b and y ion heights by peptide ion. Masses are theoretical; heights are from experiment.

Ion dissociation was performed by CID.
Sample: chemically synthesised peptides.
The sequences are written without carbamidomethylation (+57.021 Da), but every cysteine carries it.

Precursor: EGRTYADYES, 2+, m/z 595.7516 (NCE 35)
* Mz 235.092 Int 30 [y(2)+]
* Mz 398.156 Int 40 [y(3)+]
* Mz 444.220 Int 30 [b(4)+]
* Mz 478.709 Int 60 [b(8)++]
* Mz 502.720 Int 20 [y(8)++]
* Mz 513.183 Int 60 [y(4)+]
* Mz 531.230 Int 70 [y(9)++]
* Mz 543.230 Int 999 [b(9)++]
* Mz 584.220 Int 130 [y(5)+]
* Mz 607.283 Int 40 [b(5)+]
* Mz 678.321 Int 100 [b(6)+]
* Mz 747.283 Int 30 [y(6)+]
* Mz 793.348 Int 200 [b(7)+]
* Mz 848.331 Int 30 [y(7)+]
* Mz 956.411 Int 150 [b(8)+]
* Mz 1085.453 Int 30 [b(9)+]

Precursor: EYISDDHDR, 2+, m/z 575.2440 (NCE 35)
* Mz 175.119 Int 50 [y(1)+]
* Mz 271.620 Int 20 [y(4)++]
* Mz 290.146 Int 70 [y(2)+]
* Mz 293.113 Int 230 [b(2)+]
* Mz 329.133 Int 20 [y(5)++]
* Mz 372.649 Int 210 [y(6)++]
* Mz 406.197 Int 50 [b(3)+]
* Mz 427.205 Int 150 [y(3)+]
* Mz 429.191 Int 420 [y(7)++]
* Mz 493.229 Int 10 [b(4)+]
* Mz 510.723 Int 150 [y(8)++]
* Mz 542.232 Int 190 [y(4)+]
* Mz 608.256 Int 20 [b(5)+]
* Mz 657.259 Int 230 [y(5)+]
* Mz 723.283 Int 20 [b(6)+]
* Mz 744.291 Int 999 [y(6)+]
* Mz 857.375 Int 370 [y(7)+]
* Mz 860.342 Int 30 [b(7)+]
* Mz 975.369 Int 70 [b(8)+]

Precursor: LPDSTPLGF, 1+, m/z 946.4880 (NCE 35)
* Mz 326.171 Int 60 [b(3)+]
* Mz 336.192 Int 10 [y(3)+]
* Mz 413.203 Int 30 [b(4)+]
* Mz 433.245 Int 999 [y(4)+]
* Mz 514.251 Int 500 [b(5)+]
* Mz 534.292 Int 210 [y(5)+]
* Mz 611.304 Int 70 [b(6)+]
* Mz 621.324 Int 40 [y(6)+]
* Mz 724.388 Int 290 [b(7)+]
* Mz 736.351 Int 40 [y(7)+]
* Mz 781.409 Int 400 [b(8)+]
* Mz 833.404 Int 200 [y(8)+]

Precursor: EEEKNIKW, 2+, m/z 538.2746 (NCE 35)
* Mz 205.097 Int 999 [y(1)+]
* Mz 333.192 Int 428 [y(2)+]
* Mz 344.711 Int 143 [y(5)++]
* Mz 409.232 Int 428 [y(6)++]
* Mz 436.230 Int 285 [b(7)++]
* Mz 446.276 Int 143 [y(3)+]
* Mz 473.753 Int 143 [y(7)++]
* Mz 516.230 Int 285 [b(4)+]
* Mz 560.319 Int 285 [y(4)+]
* Mz 688.414 Int 285 [y(5)+]
* Mz 743.357 Int 571 [b(6)+]
* Mz 817.457 Int 428 [y(6)+]
* Mz 871.452 Int 999 [b(7)+]

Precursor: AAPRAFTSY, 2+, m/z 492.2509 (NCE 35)
* Mz 143.081 Int 10 [b(2)+]
* Mz 182.081 Int 120 [y(1)+]
* Mz 269.113 Int 120 [y(2)+]
* Mz 370.161 Int 70 [y(3)+]
* Mz 396.235 Int 20 [b(4)+]
* Mz 401.714 Int 50 [b(8)++]
* Mz 421.214 Int 999 [y(7)++]
* Mz 456.732 Int 10 [y(8)++]
* Mz 467.272 Int 30 [b(5)+]
* Mz 517.229 Int 20 [y(4)+]
* Mz 588.266 Int 10 [y(5)+]
* Mz 614.341 Int 130 [b(6)+]
* Mz 715.389 Int 150 [b(7)+]
* Mz 802.421 Int 190 [b(8)+]
* Mz 841.420 Int 170 [y(7)+]

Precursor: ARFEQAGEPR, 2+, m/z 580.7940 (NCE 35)
* Mz 175.119 Int 86 [y(1)+]
* Mz 228.146 Int 34 [b(2)+]
* Mz 272.172 Int 637 [y(2)+]
* Mz 352.180 Int 34 [b(6)++]
* Mz 375.214 Int 17 [b(3)+]
* Mz 401.214 Int 17 [y(3)+]
* Mz 458.236 Int 86 [y(4)+]
* Mz 467.225 Int 17 [y(8)++]
* Mz 493.738 Int 34 [b(9)++]
* Mz 504.257 Int 138 [b(4)+]
* Mz 529.273 Int 103 [y(5)+]
* Mz 545.275 Int 86 [y(9)++]
* Mz 632.315 Int 34 [b(5)+]
* Mz 657.331 Int 121 [y(6)+]
* Mz 703.352 Int 34 [b(6)+]
* Mz 760.374 Int 52 [b(7)+]
* Mz 786.374 Int 69 [y(7)+]
* Mz 889.416 Int 999 [b(8)+]
* Mz 933.442 Int 138 [y(8)+]
* Mz 986.469 Int 86 [b(9)+]

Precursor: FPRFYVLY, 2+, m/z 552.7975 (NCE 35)
* Mz 182.081 Int 330 [y(1)+]
* Mz 295.165 Int 350 [y(2)+]
* Mz 394.234 Int 30 [y(3)+]
* Mz 401.230 Int 30 [b(3)+]
* Mz 405.719 Int 90 [b(6)++]
* Mz 462.261 Int 889 [b(7)++]
* Mz 479.263 Int 20 [y(7)++]
* Mz 704.365 Int 10 [y(5)+]
* Mz 711.361 Int 90 [b(5)+]
* Mz 810.430 Int 699 [b(6)+]
* Mz 860.466 Int 20 [y(6)+]
* Mz 923.514 Int 999 [b(7)+]

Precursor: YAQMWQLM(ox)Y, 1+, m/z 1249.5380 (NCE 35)
* Mz 363.166 Int 20 [b(3)+]
* Mz 442.201 Int 50 [y(3)+]
* Mz 494.207 Int 30 [b(4)+]
* Mz 570.259 Int 110 [y(4)+]
* Mz 680.286 Int 150 [b(5)+]
* Mz 756.339 Int 210 [y(5)+]
* Mz 808.345 Int 310 [b(6)+]
* Mz 887.379 Int 120 [y(6)+]
* Mz 921.429 Int 559 [b(7)+]
* Mz 1015.438 Int 120 [y(7)+]
* Mz 1068.464 Int 999 [b(8)+]
* Mz 1086.475 Int 20 [y(8)+]